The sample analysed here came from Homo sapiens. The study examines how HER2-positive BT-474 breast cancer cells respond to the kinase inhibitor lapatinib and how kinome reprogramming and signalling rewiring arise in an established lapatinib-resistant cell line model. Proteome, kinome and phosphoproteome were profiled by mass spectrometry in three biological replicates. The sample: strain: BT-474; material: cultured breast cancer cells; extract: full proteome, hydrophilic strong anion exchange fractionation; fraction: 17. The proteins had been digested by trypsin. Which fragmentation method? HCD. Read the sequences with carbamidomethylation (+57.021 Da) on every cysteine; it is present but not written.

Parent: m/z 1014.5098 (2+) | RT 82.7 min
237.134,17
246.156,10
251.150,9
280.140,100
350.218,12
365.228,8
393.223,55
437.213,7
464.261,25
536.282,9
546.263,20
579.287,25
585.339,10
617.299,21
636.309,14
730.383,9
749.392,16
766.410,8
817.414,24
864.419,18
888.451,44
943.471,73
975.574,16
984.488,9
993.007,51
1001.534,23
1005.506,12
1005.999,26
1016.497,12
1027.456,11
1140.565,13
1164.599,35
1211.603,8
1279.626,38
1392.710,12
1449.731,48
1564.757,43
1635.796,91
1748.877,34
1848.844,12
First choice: (carb)-VHIADGLDYIASLAGGGEAR
Certainty: almost certain
Molecular formula: C87H138N26O30
Monoisotopic mass: 2027.0072 Da
Precursor mass error: -1.1 ppm
Explained intensity: 84%
Neutral mass: 2027.005 Da
Order not shown by the fragments: G15-E18, A19-R20
Assignments:
y2+: 246.156
int(HI): 251.150
b2+: 280.140
a3+: 365.228
b3+: 393.223
int(HIAD): 437.213
b4+: 464.261
y6+: 546.263
b5+: 579.287
y7+: 617.299
b6+: 636.309
y8+: 730.383
b7+: 749.392
y9+: 817.414
b8+: 864.419
y10+: 888.451
y19++: 943.471
y11+: 1001.534
precursor-H2O++: 1005.506
precursor-NH3++: 1005.999
b10+: 1140.565
y12+: 1164.599
b11+: 1211.603
y13+: 1279.626
y14+: 1392.710
y15+: 1449.731
y16+: 1564.757
y17+: 1635.796
y18+: 1748.877